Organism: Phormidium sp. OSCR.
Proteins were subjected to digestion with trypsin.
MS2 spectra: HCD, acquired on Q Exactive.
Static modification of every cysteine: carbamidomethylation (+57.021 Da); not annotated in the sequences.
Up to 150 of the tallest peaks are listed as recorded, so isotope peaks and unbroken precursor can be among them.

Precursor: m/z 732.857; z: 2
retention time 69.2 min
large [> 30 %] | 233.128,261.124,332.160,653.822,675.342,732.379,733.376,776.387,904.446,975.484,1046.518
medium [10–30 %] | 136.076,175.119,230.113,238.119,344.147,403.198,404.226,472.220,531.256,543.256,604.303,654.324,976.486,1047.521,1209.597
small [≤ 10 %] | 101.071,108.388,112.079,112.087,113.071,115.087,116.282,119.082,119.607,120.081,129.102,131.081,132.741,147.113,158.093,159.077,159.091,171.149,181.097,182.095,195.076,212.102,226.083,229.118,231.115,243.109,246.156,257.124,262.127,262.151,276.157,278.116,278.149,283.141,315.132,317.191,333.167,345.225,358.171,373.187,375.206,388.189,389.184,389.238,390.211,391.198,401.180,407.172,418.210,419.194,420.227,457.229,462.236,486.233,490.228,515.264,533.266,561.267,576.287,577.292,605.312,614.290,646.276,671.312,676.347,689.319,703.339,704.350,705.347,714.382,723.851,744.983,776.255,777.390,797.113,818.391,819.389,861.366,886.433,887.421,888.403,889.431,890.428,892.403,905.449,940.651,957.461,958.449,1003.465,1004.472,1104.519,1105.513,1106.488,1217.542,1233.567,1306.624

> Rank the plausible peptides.
GTPYAAQTAAESAAR
Confidence in the match: 99%

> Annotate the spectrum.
[(975.48, "y10"), (233.13, "PY-CO internal"), (1046.52, "y11"), (904.45, "y9"), (776.39, "y8"), (332.16, "PYA internal"), (261.12, "PY internal"), (653.82, "y13^2"), (675.34, "y7"), (403.20, "PYAA internal"), (1209.60, "y12"), (604.30, "y6"), (976.49, "y10 isotope"), (472.22, "b5-H2O"), (175.12, "y1"), (1047.52, "y11 isotope"), (404.23, "y4"), (238.12, "b3-H2O"), (543.26, "b6-H2O"), (654.32, "y13^2 isotope"), (136.08, "immonium Y"), (531.26, "PYAAQ internal"), (905.45, "y9 isotope"), (101.07, "immonium Q"), (1306.62, "y13"), (723.85, "p-H2O^2"), (533.27, "y5"), (490.23, "b5"), (777.39, "y8 isotope"), (887.42, "y9-NH3"), (886.43, "y9-H2O"), (676.35, "y7 isotope"), (561.27, "b6"), (159.08, "b2"), (401.18, "b4-H2O"), (957.46, "y10-H2O"), (262.13, "PY internal isotope"), (958.45, "y10-NH3"), (246.16, "y2"), (391.20, "a4"), (689.32, "b7"), (317.19, "y3"), (671.31, "b7-H2O"), (462.24, "a5"), (131.08, "a2"), (419.19, "b4"), (158.09, "y1-NH3"), (112.09, "immonium R-NH3"), (704.35, "y14^2")]
Another precursor seems to contribute: TQQQYNQAQTNANQWQSR (3+), giving b2 230.11, y2 262.15, b3 358.17, y3 390.21, b4 486.23, y4 576.29, y6 818.39, y7 889.43, y8 1003.47, y9 1104.52